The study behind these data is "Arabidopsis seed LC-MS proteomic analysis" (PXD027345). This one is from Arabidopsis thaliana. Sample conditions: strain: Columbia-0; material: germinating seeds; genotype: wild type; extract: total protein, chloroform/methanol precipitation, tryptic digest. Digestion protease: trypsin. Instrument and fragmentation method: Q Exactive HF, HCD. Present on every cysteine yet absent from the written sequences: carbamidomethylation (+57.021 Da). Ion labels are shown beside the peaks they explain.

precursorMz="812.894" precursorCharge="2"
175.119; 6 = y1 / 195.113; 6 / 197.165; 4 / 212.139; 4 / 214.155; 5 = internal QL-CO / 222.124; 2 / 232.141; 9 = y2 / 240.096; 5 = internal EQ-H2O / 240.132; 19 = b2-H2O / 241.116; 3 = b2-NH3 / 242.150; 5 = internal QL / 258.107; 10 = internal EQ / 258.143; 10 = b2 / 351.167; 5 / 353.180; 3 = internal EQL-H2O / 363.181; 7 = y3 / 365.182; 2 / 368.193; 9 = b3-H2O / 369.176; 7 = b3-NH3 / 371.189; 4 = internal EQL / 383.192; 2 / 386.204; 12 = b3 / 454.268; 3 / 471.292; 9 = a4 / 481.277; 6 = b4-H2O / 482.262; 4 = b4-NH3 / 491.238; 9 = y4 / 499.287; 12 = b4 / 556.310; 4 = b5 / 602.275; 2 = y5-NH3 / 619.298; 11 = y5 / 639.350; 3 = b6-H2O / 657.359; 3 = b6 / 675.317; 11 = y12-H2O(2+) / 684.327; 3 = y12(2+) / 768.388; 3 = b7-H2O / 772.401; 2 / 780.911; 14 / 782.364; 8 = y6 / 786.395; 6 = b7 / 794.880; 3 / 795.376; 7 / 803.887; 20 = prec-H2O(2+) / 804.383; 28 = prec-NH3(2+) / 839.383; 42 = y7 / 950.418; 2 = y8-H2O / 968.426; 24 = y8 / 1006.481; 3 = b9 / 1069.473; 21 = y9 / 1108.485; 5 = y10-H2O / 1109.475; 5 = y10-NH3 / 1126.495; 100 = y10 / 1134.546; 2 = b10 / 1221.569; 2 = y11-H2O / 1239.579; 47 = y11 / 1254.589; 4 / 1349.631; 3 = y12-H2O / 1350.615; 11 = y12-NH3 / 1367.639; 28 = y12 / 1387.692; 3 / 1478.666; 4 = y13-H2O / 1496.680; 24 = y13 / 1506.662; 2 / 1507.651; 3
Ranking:
  KEQLGTEGYQQMGR, 99%
Modified residues: none | Monoisotopic mass: 1623.7675 Da | Share of listed intensity explained: 90% | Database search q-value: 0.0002 | Order not shown by the fragments: none